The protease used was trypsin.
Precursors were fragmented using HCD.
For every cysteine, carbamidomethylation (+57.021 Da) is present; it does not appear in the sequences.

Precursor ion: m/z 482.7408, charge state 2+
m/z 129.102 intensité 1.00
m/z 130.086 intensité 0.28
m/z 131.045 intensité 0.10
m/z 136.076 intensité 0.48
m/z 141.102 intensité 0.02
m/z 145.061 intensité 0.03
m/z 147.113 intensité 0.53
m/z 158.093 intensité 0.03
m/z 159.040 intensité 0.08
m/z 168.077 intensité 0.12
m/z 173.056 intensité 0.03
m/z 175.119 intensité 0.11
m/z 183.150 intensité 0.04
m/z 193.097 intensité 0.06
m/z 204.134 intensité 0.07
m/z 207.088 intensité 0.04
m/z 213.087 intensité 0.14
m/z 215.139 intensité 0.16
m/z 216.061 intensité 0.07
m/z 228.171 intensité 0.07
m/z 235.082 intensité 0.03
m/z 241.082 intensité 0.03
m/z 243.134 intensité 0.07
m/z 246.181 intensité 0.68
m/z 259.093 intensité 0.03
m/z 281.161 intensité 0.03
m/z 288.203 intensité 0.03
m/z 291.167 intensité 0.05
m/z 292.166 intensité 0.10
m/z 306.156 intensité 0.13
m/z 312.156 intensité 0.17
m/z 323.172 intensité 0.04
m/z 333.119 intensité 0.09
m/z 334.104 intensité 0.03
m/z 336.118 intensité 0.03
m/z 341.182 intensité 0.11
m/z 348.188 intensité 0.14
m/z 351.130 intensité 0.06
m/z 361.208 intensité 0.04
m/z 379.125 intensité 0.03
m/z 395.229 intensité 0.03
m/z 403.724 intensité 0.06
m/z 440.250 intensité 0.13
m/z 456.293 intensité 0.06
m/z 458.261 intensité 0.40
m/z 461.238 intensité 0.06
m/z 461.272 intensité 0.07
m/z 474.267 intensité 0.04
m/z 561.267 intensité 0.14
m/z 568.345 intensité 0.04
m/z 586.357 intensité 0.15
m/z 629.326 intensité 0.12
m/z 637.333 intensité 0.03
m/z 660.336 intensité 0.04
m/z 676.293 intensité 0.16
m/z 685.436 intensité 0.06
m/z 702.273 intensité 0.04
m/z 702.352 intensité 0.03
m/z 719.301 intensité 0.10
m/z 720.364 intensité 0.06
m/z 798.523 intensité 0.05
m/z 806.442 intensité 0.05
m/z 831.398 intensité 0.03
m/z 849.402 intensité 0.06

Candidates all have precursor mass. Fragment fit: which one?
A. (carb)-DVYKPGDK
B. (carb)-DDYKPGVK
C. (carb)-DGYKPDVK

C.

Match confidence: confident
What each peak is: 129.102 (y(1)-H2O), 130.086 (y(1)-NH3), 131.045 (a(1)), 136.076 (imm(Y)), 147.113 (y(1)), 159.040 (b(1)), 213.087 (internal-PD), 216.061 (b(2)), 228.171 (y(2)-H2O), 246.181 (y(2)), 292.166 (internal-YK), 312.156 (internal-PDV), 341.182 (internal-KPD), 351.130 (a(3)), 361.208 (y(3)), 379.125 (b(3)), 403.724 (y(7)++), 440.250 (y(4)-H2O), 458.261 (y(4)), 568.345 (y(5)-H2O), 586.357 (y(5)), 702.273 (b(6)-NH3), 719.301 (b(6)), 806.442 (y(7))